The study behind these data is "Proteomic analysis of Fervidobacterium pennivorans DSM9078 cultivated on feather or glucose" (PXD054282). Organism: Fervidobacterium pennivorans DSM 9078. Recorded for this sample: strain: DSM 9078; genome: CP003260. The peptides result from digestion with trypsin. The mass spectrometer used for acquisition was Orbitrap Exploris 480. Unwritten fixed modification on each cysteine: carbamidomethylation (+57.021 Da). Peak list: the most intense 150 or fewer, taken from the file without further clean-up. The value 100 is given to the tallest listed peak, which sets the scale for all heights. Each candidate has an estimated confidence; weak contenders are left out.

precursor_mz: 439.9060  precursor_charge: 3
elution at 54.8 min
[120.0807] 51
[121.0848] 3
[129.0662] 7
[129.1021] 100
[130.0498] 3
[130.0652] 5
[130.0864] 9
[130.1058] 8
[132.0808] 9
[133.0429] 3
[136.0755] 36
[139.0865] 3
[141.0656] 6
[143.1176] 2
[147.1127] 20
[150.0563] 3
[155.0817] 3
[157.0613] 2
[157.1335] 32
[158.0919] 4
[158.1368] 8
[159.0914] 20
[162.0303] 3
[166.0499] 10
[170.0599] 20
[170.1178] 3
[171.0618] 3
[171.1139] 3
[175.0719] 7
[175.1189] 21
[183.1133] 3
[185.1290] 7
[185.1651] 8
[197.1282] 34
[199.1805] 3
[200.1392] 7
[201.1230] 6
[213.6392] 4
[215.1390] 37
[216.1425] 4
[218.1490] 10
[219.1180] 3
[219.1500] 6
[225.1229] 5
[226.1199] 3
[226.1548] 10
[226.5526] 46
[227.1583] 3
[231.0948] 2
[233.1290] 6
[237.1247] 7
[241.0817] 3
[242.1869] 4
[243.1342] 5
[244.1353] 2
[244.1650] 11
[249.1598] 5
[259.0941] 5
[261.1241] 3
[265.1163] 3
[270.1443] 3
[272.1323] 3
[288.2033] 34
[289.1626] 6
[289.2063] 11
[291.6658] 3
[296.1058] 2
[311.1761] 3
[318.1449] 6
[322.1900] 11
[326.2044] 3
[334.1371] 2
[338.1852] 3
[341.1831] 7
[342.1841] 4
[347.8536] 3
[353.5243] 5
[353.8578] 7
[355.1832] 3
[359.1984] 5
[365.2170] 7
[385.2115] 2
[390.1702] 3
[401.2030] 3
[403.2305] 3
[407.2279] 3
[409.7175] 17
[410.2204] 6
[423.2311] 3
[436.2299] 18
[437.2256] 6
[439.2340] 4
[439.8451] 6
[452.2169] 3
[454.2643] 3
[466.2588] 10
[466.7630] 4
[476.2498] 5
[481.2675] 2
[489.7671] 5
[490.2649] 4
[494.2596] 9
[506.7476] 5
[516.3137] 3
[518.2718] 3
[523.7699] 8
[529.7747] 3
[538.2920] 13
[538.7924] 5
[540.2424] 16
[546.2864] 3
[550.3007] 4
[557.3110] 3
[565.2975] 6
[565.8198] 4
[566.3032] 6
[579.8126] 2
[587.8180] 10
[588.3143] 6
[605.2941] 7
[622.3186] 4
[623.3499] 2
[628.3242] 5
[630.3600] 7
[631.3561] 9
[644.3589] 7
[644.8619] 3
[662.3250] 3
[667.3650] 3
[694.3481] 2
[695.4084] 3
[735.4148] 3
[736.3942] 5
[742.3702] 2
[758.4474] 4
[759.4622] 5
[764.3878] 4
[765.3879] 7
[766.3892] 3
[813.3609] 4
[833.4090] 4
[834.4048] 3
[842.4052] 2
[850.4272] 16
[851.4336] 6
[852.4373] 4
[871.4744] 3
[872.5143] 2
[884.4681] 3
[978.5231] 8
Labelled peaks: 120.0807 (imm(F)); 121.0848 (imm(F) 13C); 129.1021 (y1-H2O+); 130.0864 (y1-NH3+); 147.1127 (y1+); 183.1133 (y3++); 200.1392 (y2-H2O+); 201.1230 (y2-NH3+); 215.1390 (a2+); 216.1425 (a2+ 13C); 218.1490 (y2+); 225.1229 (b2-H2O+); 243.1342 (b2+); 341.1831 (internal PKD); 359.1984 (y6-H2O++); 365.2170 (y3+); 454.2643 (internal LPKD); 476.2498 (y4-H2O+); 489.7671 (y8++); 490.2649 (y8++ 13C); 494.2596 (y4+); 529.7747 (y9-NH3++); 538.2920 (y9++); 538.7924 (y9++ 13C); 565.2975 (b5-H2O+); 605.2941 (y5-NH3+); 622.3186 (y5+); 833.4090 (y7-NH3+); 834.4048 (y7-NH3+ 13C); 850.4272 (y7+); 851.4336 (y7+ 13C); 852.4373 (y7+ 13C2); 978.5231 (y8+)
Match: ELPKDLQEFAK (99%)
PTMs: none | Molecular formula: C60H96N14O19 | Error: -1.1 ppm | Share of listed intensity explained: 33% | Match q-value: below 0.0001 | From protein: Succinyl-CoA synthetase, beta subunit (Ferpe_0305, H9UAA3) | Position in protein: 149-159 | Residues the ladder does not order: E1-L2, D5-L6
Looks chimeric with: ALEELKNIDIR (3+), giving 175.1189 (y1+); 185.1290 (b2+); 288.2033 (y2+); 403.2305 (y3+); 516.3137 (y4+); 630.3600 (y5+); 758.4474 (y6+)